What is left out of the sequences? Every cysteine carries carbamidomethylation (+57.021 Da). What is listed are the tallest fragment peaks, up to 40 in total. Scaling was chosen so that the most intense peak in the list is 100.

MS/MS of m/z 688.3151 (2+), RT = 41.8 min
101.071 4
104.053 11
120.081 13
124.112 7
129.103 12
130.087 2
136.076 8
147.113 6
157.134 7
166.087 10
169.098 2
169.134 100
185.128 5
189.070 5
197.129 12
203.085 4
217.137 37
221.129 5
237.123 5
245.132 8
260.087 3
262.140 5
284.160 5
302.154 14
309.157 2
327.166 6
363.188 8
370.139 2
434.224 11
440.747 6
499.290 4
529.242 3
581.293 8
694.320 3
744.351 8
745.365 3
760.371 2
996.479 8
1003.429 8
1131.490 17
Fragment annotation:
147.113	y1
262.140	y2
363.188	y3
434.224	y4
581.293	y5
744.351	y6
1003.429	y9
1131.490	y11
245.132	b2
302.154	b3
129.103	y1-H2O
130.087	y1-NH3
217.137	a2
189.070	int MG
260.087	int SGD
104.053	imm M
120.081	imm F
136.076	imm Y
Peptide candidates:
#1 LMGASGDYFATDK (99%)
Modified residues: none
Calculated mass: 1374.6126 Da
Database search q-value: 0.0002

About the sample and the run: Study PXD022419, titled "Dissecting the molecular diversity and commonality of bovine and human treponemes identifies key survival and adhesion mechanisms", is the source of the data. Experimental condition: organism: Treponema pedis; material: cell pellet. Proteolytic enzyme: trypsin. The mass spectrometer used for acquisition was Q Exactive.